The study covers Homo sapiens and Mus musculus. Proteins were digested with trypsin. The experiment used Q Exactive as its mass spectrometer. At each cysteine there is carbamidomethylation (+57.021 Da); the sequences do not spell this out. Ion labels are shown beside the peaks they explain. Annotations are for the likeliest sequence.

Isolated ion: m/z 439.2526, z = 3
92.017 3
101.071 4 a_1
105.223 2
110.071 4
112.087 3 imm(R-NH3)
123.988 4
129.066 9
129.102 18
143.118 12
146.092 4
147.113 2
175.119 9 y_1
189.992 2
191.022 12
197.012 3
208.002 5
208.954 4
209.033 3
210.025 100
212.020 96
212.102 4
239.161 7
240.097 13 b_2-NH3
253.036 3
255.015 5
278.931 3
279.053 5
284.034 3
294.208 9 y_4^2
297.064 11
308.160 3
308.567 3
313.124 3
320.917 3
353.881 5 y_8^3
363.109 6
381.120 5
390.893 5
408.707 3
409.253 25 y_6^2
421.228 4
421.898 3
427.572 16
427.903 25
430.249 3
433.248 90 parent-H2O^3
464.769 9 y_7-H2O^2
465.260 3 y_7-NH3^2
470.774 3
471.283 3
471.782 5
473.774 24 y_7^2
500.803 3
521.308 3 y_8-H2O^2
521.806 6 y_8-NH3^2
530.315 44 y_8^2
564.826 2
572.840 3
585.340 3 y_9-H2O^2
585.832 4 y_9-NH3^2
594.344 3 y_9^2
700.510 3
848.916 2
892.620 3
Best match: QQLETEKKRR, 99%
PTMs: none
Elemental formula: C54H98N20O18
Theoretical neutral mass: 1314.7368 Da
Bonds covered: 6 of 9
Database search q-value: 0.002
Order taken from the database: T5-E6, K7-R9